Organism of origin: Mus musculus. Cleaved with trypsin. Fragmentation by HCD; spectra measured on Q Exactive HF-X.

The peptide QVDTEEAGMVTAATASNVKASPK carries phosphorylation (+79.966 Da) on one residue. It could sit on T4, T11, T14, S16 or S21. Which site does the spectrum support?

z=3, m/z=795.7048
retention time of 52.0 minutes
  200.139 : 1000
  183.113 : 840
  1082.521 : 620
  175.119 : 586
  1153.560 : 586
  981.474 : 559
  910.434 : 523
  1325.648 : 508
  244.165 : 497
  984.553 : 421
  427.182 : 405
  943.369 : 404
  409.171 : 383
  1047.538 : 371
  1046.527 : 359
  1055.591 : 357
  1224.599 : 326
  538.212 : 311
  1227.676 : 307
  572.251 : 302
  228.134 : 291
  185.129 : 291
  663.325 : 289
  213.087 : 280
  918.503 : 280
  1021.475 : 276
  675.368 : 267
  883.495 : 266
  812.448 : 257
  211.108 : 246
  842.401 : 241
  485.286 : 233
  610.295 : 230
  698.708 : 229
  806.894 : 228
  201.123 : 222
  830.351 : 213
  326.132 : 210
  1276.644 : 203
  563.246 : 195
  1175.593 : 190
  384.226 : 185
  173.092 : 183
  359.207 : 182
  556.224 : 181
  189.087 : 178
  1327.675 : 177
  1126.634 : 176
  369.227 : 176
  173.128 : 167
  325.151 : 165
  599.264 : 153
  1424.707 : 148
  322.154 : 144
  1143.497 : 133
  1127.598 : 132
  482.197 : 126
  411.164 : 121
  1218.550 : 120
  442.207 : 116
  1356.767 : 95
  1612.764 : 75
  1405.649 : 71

The evidence from y3 at 411.164, y4 at 482.197 and y5 at 610.295 fits S21 and not S16. Judged by y5 at 610.295, y8 at 910.434 and y9 at 981.474, the fit is to S21 and not to T14. Compatible with y9 at 981.474, y10 at 1082.521 and y11 at 1153.560: S21. Not compatible: T11. S21 bears the modification, and the peptide is QVDTEEAGMVTAATASNVKAS(+79.97)PK.

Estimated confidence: 98%
Annotation: 173.092: internal-TA; 173.128: internal-VT-CO; 183.113: internal-VT-H2O; 200.139: a2; 201.123: internal-VT; 211.108: b2-NH3; 228.134: b2; 244.165: y2; 325.151: b3-H2O; 326.132: b3-NH3; 384.226: y4-H3PO4; 411.164: y3; 427.182: b4-NH3; 482.197: y4; 556.224: b5-NH3; 610.295: y5; 663.325: y13^2; 806.894: y16^2; 830.351: b8; 842.401: y17^2; 883.495: y9-H3PO4; 910.434: y8; 981.474: y9; 984.553: y10-H3PO4; 1055.591: y11-H3PO4; 1082.521: y10; 1143.497: b11-H2O; 1153.560: y11; 1224.599: y12; 1227.676: y13-H3PO4; 1325.648: y13; 1424.707: y14; 1612.764: y16